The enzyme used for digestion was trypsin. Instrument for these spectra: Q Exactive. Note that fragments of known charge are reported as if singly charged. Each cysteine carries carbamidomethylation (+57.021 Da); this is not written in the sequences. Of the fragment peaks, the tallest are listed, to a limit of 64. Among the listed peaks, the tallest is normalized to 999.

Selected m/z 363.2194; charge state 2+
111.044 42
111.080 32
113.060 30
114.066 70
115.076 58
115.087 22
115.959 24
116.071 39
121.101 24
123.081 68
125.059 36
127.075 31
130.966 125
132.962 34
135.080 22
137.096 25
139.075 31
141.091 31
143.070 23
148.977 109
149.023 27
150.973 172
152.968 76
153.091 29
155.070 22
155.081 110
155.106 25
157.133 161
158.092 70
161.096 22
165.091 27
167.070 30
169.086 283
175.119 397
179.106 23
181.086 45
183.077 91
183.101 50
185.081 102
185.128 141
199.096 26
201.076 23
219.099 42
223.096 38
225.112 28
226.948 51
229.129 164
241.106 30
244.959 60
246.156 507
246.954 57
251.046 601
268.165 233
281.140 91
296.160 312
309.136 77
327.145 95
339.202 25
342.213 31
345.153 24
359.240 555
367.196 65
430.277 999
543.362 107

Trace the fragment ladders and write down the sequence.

The precursor has m/z 363.2194 and charge 2+, which gives a neutral mass of 724.424 Da.

Reading from the C-terminal end, the y series starts at water plus a proton (19.018):
y1 175.119: +156.101 = R
y2 246.156: +71.037 = A
y3 359.240: +113.084 = L/I
y4 430.277: +71.037 = A
y5 543.362: +113.085 = L/I
Interval from the last y ion to the full peptide (MH+): 182.07 = a gap of unknown composition

b series from the N-terminal end, starting value H+ (1.007):
b? 183.077: +182.070 = a gap of unknown composition
b? 296.160: +113.083 = L/I
b? 367.196: +71.036 = A
The gap from the last b ion to the whole peptide (MH+, less water) is 340.22, which corresponds to a gap of unknown composition

That gives {182.070}LALAR; these steps do not settle the rest. Read L as L or I.

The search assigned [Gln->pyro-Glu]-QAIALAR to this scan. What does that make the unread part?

182.070 = [Gln->pyro-Glu]-QA (calculated 182.069)
Calculated mass 724.423 Da; observed 724.424 Da.

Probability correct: 99%
Assigned peaks: 175.12: y1+, 246.16: y2+, 359.24: y3+, 430.28: y4+, 543.36: y5+, 183.08: b2+, 296.16: b3+, 367.20: b4+, 158.09: y1-NH3+, 229.13: y2-NH3+, 342.21: y3-NH3+, 155.08: a2+, 268.17: a3+, 339.20: a4+, 157.13: internal-AI-CO, 185.13: internal-AI